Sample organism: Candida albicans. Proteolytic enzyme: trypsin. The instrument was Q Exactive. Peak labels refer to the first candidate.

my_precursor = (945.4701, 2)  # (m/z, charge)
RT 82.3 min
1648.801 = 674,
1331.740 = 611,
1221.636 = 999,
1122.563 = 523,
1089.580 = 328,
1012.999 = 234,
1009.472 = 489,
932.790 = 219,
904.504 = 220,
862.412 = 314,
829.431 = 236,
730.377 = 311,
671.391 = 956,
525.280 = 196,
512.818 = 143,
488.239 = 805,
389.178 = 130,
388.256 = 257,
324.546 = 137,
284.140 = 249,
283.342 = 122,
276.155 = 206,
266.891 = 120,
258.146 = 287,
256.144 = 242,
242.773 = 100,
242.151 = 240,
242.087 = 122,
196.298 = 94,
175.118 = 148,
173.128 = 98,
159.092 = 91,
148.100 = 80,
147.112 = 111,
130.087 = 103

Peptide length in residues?
15 amino acid residues.

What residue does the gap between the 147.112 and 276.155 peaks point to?
The gap amounts to 129.043; the matching residue is glutamate (E) at residue mass 129.043.

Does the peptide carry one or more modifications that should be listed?
Yes. Mods: oxidation on M6.

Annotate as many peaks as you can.
m/z 147.11: y1
m/z 276.16: y2
m/z 488.24: y4
m/z 829.43: y7
m/z 1089.58: y9
m/z 1648.80: y13
m/z 242.15: b2
m/z 525.28: b4
m/z 130.09: y1-NH3
m/z 258.15: y2-H2O
m/z 159.09: immonium W

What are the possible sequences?
IQPWEM[+15.9949]FLVELPDEK - almost certain

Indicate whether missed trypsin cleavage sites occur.
The peptide contains none.